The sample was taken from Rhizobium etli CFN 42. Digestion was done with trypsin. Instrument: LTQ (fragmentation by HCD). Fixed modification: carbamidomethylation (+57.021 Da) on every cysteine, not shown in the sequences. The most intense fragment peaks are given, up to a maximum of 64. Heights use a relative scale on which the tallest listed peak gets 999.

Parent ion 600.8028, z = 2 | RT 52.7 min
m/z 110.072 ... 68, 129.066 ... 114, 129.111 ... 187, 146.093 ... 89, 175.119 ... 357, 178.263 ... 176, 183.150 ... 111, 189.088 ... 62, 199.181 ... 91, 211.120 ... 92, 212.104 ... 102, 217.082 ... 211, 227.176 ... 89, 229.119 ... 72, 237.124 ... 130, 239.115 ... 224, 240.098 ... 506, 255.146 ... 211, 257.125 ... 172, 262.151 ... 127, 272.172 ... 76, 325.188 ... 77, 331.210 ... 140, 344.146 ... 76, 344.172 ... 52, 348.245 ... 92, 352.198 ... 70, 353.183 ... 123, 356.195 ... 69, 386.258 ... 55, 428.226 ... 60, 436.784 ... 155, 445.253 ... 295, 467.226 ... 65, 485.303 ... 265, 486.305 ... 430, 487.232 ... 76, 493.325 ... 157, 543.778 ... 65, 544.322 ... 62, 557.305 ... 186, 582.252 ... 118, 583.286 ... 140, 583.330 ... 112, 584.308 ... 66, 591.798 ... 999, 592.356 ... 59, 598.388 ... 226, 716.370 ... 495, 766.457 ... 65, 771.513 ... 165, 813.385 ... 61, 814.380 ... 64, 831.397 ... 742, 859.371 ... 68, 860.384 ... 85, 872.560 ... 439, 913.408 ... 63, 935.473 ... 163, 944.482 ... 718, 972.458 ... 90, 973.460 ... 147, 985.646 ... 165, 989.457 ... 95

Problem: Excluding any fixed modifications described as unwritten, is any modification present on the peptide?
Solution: No reportable modification.

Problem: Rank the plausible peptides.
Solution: QQLDDGVNGVR, 0.99

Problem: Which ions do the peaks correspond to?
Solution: 175.119 is y1; 331.210 is y3; 445.253 is y4; 544.322 is y5; 716.370 is y7; 831.397 is y8; 944.482 is y9; 257.125 is b2; 428.226 is y4-NH3; 813.385 is y8-H2O; 239.115 is b2-H2O; 240.098 is b2-NH3; 352.198 is b3-H2O; 353.183 is b3-NH3; 467.226 is b4-H2O; 582.252 is b5-H2O; 591.798 is precursor-H2O^2; 229.119 is int. LD; 344.146 is int. LDD

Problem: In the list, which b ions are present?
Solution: b2.

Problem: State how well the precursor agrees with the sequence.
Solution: The error is +1.3 ppm, given a calculated m/z of 600.8020.

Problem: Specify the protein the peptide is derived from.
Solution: Peptide chain release factor 2 (prfB, Q2K9N9), residues 5 to 15.